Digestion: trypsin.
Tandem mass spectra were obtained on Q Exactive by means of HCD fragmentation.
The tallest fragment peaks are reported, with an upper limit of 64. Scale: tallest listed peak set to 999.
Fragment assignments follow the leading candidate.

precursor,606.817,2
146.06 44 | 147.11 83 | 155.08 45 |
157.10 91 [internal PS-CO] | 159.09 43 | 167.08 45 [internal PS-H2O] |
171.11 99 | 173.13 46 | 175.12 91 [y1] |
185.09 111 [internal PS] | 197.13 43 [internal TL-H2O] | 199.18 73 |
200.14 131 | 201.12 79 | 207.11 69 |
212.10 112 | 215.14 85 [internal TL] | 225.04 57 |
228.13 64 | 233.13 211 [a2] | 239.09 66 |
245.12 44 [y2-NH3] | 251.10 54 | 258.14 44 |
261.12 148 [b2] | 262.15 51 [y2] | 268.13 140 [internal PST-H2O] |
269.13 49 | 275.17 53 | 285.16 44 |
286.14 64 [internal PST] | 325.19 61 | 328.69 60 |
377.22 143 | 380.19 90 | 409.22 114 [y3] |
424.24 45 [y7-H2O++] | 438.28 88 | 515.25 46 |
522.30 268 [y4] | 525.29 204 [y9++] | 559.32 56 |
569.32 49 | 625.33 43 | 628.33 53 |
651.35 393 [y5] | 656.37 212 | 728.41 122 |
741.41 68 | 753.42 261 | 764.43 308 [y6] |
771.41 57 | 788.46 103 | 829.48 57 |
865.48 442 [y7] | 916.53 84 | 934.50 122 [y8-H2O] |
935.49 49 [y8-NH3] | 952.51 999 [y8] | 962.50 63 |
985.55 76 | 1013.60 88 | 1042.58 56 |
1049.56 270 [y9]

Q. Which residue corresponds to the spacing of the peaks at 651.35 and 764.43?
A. Here the gap is 113.08, a match for leucine or isoleucine (L/I) with its residue mass of 113.08.

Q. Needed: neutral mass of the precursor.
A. Neutral mass: 1211.619 Da; formula: (m/z − 1.00728) × 2.

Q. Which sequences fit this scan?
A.
- YPSTLELFSR (prob. 99%)
Probable second peptide in the scan: ILSAENIPNLPPGGGLAGK/3 at m/z 606.68, with 147.11 is y1, 275.17 is y3, 559.32 is y7, 628.33 is b6, 656.37 is y8, 741.41 is b7, 753.42 is y9